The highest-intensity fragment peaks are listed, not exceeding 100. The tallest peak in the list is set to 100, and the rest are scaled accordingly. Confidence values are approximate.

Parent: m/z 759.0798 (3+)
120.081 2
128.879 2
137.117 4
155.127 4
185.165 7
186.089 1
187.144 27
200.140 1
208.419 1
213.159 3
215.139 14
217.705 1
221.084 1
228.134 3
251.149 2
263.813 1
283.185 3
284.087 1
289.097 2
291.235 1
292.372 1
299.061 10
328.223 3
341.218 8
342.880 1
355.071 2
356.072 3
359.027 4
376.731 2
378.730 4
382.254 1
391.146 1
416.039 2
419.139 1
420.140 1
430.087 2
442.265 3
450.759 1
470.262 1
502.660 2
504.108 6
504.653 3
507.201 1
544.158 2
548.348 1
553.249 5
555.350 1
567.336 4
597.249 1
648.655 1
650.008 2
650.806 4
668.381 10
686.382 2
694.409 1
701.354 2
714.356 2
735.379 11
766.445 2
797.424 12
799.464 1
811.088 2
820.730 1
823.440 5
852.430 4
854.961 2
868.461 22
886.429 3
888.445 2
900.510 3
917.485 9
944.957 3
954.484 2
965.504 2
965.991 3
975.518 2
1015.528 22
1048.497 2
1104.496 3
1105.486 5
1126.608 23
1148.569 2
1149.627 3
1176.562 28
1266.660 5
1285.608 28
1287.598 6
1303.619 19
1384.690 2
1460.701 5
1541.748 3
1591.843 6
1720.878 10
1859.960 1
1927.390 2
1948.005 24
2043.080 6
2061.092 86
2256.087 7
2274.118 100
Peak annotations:
- y1, 155.127
- y2, 291.235
- y5, 686.382
- y6, 799.464
- y7, 900.510
- y7++, 450.759
- y9, 1126.608
- y11, 1384.690
- y13, 1591.843
- y14, 1720.878
- y15++, 917.485
- y16, 1948.005
- y16+++, 650.008
- y17, 2061.092
- b2, 215.139
- b3, 328.223
- b4, 442.265
- b5, 555.350
- b10, 1149.627
- y1-H2O, 137.117
- y14-NH3++, 852.430
- y16-H2O++, 965.504
- y16-NH3++, 965.991
- y17-H2O, 2043.080
- a2, 187.144
- internal-ILN, 341.218
- internal-LNLE, 470.262
ID: TILNLEAK(+8)EEPETIEEHK(+8)K(+8)
Est. probability: 0.99
Other candidates: none found
PTMs: a heavy SILAC label on K8, a heavy SILAC label on K18 and a heavy SILAC label on K19
Explained intensity: 38%
Bond coverage: 12 of 18
Protein: Inositol 1,4,5-triphosphate receptor associated 2 (IRAG2, Q12912)
Protein positions: 157-175
Measured neutral mass: 2274.218 Da

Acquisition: Sample organism: Homo sapiens. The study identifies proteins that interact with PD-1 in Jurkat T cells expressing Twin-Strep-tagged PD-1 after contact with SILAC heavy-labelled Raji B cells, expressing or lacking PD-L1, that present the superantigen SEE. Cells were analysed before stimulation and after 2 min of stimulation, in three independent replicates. Sample details: strain: Jurkat T cells with heavy-labelled Raji B cells; material: PD-1-OST affinity-purified complexes from cell lysate; extract: Strep-Tactin affinity purification. The digesting enzyme was trypsin. Instrument used: Orbitrap Fusion Lumos. Peaks come from MaxQuant's processed lists, in which most multiply charged fragments are given as 1+.